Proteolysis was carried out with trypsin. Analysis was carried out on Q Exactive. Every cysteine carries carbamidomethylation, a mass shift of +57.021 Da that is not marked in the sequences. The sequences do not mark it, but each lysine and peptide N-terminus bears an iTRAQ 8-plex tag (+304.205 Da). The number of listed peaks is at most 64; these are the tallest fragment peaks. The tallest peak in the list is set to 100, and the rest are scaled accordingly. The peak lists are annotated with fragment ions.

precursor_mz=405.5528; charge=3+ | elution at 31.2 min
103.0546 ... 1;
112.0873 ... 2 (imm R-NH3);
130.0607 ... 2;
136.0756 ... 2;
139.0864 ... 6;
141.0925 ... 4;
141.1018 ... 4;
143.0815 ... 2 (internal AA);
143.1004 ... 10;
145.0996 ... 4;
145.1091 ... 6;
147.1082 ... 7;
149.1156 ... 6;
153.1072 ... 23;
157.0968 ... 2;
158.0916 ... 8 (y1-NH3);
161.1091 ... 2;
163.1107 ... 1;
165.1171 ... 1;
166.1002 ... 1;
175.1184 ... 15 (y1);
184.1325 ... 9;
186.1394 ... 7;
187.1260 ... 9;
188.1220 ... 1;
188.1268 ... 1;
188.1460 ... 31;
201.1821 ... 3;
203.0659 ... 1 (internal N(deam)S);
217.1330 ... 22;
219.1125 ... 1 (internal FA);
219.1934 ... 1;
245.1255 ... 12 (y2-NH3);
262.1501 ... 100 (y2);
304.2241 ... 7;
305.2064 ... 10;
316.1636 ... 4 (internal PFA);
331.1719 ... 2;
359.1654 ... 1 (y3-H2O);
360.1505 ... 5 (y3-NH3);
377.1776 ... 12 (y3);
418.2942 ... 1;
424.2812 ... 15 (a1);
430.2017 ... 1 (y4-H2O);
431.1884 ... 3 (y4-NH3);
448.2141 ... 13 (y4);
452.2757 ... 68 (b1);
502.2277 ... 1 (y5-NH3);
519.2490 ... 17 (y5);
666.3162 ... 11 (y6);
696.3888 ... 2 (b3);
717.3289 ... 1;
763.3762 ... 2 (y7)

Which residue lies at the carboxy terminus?
R (arginine).

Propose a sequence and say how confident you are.
FPFAAN(deam)SR - 0.99

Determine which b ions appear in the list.
b1 and b3.

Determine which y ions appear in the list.
y1, y2, y3, y4, y5, y6 and y7.

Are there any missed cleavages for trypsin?
No site was missed.